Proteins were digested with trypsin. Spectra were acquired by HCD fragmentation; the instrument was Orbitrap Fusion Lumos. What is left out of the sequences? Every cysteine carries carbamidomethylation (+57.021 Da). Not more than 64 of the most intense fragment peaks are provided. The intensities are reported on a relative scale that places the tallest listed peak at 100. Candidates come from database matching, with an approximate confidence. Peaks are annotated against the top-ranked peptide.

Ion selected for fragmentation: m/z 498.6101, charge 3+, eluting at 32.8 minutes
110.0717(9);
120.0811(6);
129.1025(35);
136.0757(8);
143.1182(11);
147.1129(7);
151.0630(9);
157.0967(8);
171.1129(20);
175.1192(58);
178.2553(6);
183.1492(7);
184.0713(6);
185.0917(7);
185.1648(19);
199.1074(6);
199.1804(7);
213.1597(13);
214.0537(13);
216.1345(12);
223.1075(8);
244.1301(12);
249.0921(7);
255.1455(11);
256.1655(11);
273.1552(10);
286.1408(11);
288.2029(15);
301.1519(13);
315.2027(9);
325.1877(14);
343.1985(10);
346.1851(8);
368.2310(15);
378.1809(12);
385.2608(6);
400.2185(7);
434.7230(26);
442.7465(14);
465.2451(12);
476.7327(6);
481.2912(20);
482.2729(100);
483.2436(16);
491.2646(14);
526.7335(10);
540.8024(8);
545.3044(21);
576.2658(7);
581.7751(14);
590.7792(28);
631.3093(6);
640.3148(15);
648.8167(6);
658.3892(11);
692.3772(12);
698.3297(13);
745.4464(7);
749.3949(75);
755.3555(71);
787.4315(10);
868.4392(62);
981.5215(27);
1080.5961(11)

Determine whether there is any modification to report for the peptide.
Nope.

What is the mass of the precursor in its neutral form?
By the relation M = (m/z − 1.00728) × 3, M is 1492.808 Da.

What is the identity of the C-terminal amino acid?
Arginine (R)

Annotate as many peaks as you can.
  175.12 y1 +R
  346.19 y3 +NG
  483.24 y4 +H
  698.33 y6 +SQ
  755.36 y7 +G
  378.18 y7^2
  868.44 y8 +L
  434.72 y8^2
  981.52 y9 +I
  491.26 y9^2
  1080.60 y10 +V
  540.80 y10^2
  171.11 b2 +LG
  143.12 a2
  244.13 int. SGV
  256.17 int. GVV
  301.15 int. GSGV
  343.20 int. SGVV
  110.07 immonium H

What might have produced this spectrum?
LGSGVVILGSQHNGR
Match confidence: 0.99

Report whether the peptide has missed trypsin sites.
None.

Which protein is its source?
Alanine--tRNA ligase (alaS, Q2RHZ3), residues 801 to 815 (other genes whose proteins hold it: 1).

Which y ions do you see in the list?
y1, y3, y4, y6, y7, y8, y9 and y10.